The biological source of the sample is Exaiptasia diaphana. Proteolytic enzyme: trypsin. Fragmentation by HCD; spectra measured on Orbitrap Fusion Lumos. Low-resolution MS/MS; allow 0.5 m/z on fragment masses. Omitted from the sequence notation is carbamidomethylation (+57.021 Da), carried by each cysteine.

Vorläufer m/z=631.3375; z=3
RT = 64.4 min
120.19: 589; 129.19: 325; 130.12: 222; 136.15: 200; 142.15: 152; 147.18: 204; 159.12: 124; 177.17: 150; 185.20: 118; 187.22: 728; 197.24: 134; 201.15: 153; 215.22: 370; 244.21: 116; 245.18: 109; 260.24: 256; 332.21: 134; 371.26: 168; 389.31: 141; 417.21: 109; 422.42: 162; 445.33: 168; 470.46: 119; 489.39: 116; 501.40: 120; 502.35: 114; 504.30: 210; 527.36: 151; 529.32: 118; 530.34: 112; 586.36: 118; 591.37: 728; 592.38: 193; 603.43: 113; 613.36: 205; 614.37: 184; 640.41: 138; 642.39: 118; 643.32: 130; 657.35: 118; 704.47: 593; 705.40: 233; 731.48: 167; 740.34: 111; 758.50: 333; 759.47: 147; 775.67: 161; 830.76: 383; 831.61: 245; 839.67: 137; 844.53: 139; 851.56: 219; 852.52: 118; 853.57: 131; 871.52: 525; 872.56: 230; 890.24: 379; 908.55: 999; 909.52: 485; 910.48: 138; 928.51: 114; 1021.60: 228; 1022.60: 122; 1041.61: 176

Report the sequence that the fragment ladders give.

The precursor m/z of 631.3375 at charge 3+ translates to a neutral mass of 1890.991 Da.

y-ion series, C-terminus onward, starting at 19.018 (water plus a proton):
y1 147.18: +128.16 = K/Q
y2 260.24: +113.06 = L/I
y3 389.31: +129.07 = E
y4 504.30: +114.99 = D
y5 591.37: +87.07 = S
y6 704.47: +113.10 = L/I
y7 851.56: +147.09 = F
y8 908.55: +56.99 = G
y9 1021.60: +113.05 = L/I
Step from the final y ion to the whole peptide (MH+): 870.40 = a gap, not read here

b series, read from the N-terminus, starting from a proton (1.007):
b2 215.22: +214.21 = a gap that fits D + V, or L/I + T (order open)
b ion 643.32: +428.10 = a gap, not read here
b ion 758.50: +115.18 = D
b ion 871.52: +113.02 = L/I
b ion 1041.61: +170.09 = a gap that fits A + V, or G + L/I (order open)

Partial sequence: [gap 214.21][gap 428.10]DLLGFLSDEL(K/Q). Read L as L or I.

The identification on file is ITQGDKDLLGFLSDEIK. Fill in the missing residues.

214.21 = IT (calculated 214.132)
428.10 = QGDK (calculated 428.202)
The peptide's calculated mass is 1890.994 Da.

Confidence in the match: 0.99
Annotated peaks: 147.18 is y1; 260.24 is y2; 389.31 is y3; 504.30 is y4; 591.37 is y5; 704.47 is y6; 851.56 is y7; 908.55 is y8; 1021.60 is y9; 775.67 is y14++; 839.67 is y15++; 890.24 is y16++; 215.22 is b2; 643.32 is b6; 758.50 is b7; 871.52 is b8; 1041.61 is b10; 129.19 is y1-H2O; 371.26 is y3-H2O; 197.24 is b2-H2O; 642.39 is b12-H2O++; 187.22 is a2; 120.19 is imm(F); 592.38 is y5 isotope; 705.40 is y6 isotope; 759.47 is b7 isotope; 852.52 is y7 isotope; 872.56 is b8 isotope; 909.52 is y8 isotope; 1022.60 is y9 isotope